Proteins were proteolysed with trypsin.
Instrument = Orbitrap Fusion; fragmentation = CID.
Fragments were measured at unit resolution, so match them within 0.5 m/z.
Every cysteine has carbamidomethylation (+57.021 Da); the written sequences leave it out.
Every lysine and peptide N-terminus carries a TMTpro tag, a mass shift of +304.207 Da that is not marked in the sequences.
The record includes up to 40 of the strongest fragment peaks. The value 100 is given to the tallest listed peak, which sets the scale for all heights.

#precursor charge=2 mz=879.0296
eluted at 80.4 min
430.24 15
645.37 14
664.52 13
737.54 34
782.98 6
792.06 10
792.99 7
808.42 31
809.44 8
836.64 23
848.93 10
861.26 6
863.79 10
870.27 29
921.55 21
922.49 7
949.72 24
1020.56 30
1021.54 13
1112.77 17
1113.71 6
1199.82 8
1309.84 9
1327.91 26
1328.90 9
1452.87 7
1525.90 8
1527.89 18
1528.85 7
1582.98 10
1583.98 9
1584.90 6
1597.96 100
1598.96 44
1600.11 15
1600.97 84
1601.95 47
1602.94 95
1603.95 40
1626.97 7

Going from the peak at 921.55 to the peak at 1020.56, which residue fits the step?
The interval measures 99.01 and matches valine (V), residue mass 99.07.

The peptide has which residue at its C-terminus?
It is arginine (R).

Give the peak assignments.
- y4, 430.24
- y6 +SQ, 645.37
- y7 +Y, 808.42
- y8 +I, 921.55
- y9 +V, 1020.56
- b1 +K, 737.54
- b2 +V, 836.64
- b3 +I, 949.72
- b4 +Y, 1112.77
- b5 +S, 1199.82
- b6 +Q, 1327.91
- b6++, 664.52
- b9 +PSA, 1582.98
- b9++, 792.06
- b6-H2O, 1309.84
- b9-H2O++, 782.98
- p-H2O++, 870.27
- y7 13C, 809.44
- y8 13C, 922.49
- y9 13C, 1021.54
- b4 13C, 1113.71
- b6 13C, 1328.90
- b9 13C, 1583.98

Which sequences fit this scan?
KVIYSQPSAR [very high]

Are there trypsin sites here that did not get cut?
The number of missed sites is 1: after K1.